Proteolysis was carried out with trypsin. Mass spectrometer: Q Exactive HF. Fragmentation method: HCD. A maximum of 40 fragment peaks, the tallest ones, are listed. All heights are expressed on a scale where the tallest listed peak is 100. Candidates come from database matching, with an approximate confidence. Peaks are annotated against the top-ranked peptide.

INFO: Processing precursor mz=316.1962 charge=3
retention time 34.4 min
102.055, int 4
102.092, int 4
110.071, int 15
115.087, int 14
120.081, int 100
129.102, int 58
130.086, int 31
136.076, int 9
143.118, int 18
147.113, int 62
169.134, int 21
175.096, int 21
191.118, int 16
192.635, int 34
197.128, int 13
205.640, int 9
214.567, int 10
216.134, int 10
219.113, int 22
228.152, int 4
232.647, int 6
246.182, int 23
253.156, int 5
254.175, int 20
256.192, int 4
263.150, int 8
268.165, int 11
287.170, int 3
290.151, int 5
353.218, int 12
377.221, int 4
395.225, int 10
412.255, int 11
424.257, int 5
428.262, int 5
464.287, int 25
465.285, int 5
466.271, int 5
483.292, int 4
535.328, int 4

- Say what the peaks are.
  - immonium F, 120.08
- y1-H2O, 129.10
- y1-NH3, 130.09
- y1, 147.11
- internal PV-CO, 169.13
- internal AF-CO, 191.12
- internal PV, 197.13
- b2, 216.13
- internal AF, 219.11
- y4²⁺, 232.65
- y2, 246.18
- y5²⁺, 268.17
- internal AFA, 290.15
- b4-NH3, 395.23
- b4, 412.26
- y4, 464.29
- b5-H2O, 465.29
- b5-NH3, 466.27
- b5, 483.29
- y5, 535.33

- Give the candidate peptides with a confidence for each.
  SKPVAFAVK - secure, 99%

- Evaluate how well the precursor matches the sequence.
  The expected m/z is 316.1955, making the error +2.1 ppm.

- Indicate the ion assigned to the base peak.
  m/z 120.081: immonium F, the immonium ion of phenylalanine.

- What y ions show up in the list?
  y1, y2, y4 and y5.